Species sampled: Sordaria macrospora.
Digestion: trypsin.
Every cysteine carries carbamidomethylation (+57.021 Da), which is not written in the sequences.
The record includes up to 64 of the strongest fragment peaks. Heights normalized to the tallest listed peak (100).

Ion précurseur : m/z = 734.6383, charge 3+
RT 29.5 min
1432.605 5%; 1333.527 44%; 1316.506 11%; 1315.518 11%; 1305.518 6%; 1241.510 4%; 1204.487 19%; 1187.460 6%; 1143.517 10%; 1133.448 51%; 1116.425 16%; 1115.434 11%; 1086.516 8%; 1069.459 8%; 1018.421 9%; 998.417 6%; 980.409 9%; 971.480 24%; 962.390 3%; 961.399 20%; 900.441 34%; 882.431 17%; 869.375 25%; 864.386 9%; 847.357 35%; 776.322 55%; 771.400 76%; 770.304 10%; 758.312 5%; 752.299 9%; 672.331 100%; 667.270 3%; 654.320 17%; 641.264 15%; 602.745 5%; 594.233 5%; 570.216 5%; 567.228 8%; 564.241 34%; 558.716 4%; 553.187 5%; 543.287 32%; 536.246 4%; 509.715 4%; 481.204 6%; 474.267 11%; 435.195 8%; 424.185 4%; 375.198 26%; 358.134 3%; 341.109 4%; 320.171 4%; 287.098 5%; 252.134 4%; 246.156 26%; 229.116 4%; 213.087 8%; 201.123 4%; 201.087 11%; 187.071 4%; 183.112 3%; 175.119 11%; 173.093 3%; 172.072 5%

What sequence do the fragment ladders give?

In neutral form, the 3+ precursor at m/z 734.6383 has a mass of 2200.893 Da.

y fragments, read from the C-terminus, starting with one water and one proton (19.018):
y1 175.119: +156.101 = R
y2 246.156: +71.037 = A
y3 375.198: +129.042 = E
y4 474.267: +99.069 = V
y5 641.264: +166.997 = S(+79.97)
y6 770.304: +129.040 = E
y7 869.375: +99.071 = V
y8 998.417: +129.042 = E
y9 1069.459: +71.042 = A
y11 1241.510: +172.051 = a gap (could be D + G, in either order)
Last y ion to MH+: 960.39 = a gap (residues unknown)

b series read N-terminus first; origin at a proton (1.007):
b2 320.171: +319.164 = a gap (could be R + Y, in either order)
b3 435.195: +115.024 = D
b4 564.241: +129.046 = E
b6 776.322: +212.081 = a gap (could be D + P, in either order)
b7 847.357: +71.035 = A
b8 961.399: +114.042 = N
b9 1018.421: +57.022 = G
b10 1133.448: +115.027 = D
b11 1204.487: +71.039 = A
b12 1333.527: +129.040 = E
b13 1432.605: +99.078 = V

That gives <319.164>DE<212.081>ANGDAEVES(+79.97)VEAR; these steps do not settle the rest.

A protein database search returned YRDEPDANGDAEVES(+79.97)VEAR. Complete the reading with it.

- YR: calculated 319.164, observed 319.164
- PD: calculated 212.080, observed 212.081
Calculated mass 2200.891 Da; observed 2200.893 Da.

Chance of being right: 98%
Assigned peaks:
172.072  int(NG)
173.093  int(AE-CO)
175.119  y1
187.071  int(DA)
201.087  int(AE)
201.123  int(EV-CO)
213.087  int(PD)
229.116  int(EV)
246.156  y2
287.098  int(NGD)
320.171  b2
358.134  int(DANG)
375.198  y3
424.185  b7++
435.195  b3
474.267  y4
481.204  b8++
509.715  b9++
536.246  a4
543.287  y5-H3PO4
558.716  b10-NH3++
564.241  b4
567.228  b10++
570.216  int(PDANGD)
594.233  b11-NH3++
602.745  b11++
641.264  y5
667.270  b12++
672.331  y6-H3PO4
752.299  y6-H2O
758.312  b6-H2O
770.304  y6
771.400  y7-H3PO4
776.322  b6
847.357  b7
869.375  y7
900.441  y8-H3PO4
961.399  b8
971.480  y9-H3PO4
980.409  y8-H2O
998.417  y8
1018.421  b9
1069.459  y9
1115.434  b10-H2O
1116.425  b10-NH3
1133.448  b10
1143.517  y11-H3PO4
1187.460  b11-NH3
1204.487  b11
1241.510  y11
1315.518  b12-H2O
1316.506  b12-NH3
1333.527  b12
1432.605  b13